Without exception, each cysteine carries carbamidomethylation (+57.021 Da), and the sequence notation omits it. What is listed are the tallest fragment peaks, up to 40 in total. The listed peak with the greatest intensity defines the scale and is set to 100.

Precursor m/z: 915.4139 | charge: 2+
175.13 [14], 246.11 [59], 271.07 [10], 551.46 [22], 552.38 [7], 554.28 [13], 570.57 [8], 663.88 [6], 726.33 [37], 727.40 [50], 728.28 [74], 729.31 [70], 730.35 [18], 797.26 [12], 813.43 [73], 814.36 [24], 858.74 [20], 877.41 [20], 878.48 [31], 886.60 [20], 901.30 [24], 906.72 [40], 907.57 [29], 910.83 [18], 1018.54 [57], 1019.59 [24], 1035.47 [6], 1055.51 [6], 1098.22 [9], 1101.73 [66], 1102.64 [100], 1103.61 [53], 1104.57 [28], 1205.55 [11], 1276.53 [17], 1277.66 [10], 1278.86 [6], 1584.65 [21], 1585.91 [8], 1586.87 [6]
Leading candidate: MRHEAPMQMASAQDAR
Probability: 90%
Mods: none; Elemental formula: C72H120N26O24S3; Calculated monoisotopic mass: 1828.8131 Da; Bonds covered: 4 of 15; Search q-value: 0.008; Protein's organism: Mus musculus; Observed mass: 1828.813 Da; Residues the ladder does not order: M1-E4, P6-D14
Fragment ions: 175.13 = y1, 246.11 = y2, 1205.55 = y11, 1276.53 = y12, 554.28 = b4, 1584.65 = b14, 271.07 = b2-NH3, 906.72 = precursor-H2O^2+, 1277.66 = y12 isotope

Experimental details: Source organism: Mus musculus. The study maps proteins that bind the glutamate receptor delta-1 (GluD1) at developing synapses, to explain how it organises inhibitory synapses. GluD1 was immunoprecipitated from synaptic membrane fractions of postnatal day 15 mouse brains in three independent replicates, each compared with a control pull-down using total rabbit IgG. Conditions of this sample: strain: Swiss; material: brain synaptic membrane fraction; time: postnatal day 15; extract: immunoprecipitation, on-bead tryptic digest. Proteins were digested with trypsin. MS/MS on Orbitrap Fusion Lumos, fragmentation by HCD. Fragment tolerance: 0.5 m/z.